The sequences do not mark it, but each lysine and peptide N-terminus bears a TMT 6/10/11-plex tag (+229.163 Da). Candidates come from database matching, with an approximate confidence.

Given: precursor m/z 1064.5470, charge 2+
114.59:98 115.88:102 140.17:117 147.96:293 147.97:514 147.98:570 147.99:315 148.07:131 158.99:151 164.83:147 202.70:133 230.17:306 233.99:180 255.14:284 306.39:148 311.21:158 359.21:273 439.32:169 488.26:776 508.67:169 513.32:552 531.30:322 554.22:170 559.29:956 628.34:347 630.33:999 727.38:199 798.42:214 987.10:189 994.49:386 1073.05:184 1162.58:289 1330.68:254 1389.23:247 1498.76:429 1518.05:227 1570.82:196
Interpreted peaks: 513.32 (y5), 628.34 (y6), 994.49 (y10), 1162.58 (y12), 1330.68 (y14), 1498.76 (y16), 359.21 (b1), 488.26 (b2), 559.29 (b3), 630.33 (b4), 727.38 (b5), 798.42 (b6), 255.14 (y2-NH3), 531.30 (a3), 230.17 (tag ion)
Assignment: EEAAPAPAPAPGPDDAGLPR
Match confidence: 99%
Molecular formula: C90[13C]4H147N24[15N]O31
Bonds covered: 10 of 19
Observed mass: 2127.079 Da
Order not shown by the fragments: P7-A8, P9-A10, P11-D14, A16-R20

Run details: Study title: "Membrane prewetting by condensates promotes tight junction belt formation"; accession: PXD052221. Source species: Canis lupus familiaris. Experimental condition: strain: MDCK-II. The protease here was trypsin. MS used: Orbitrap Fusion Lumos.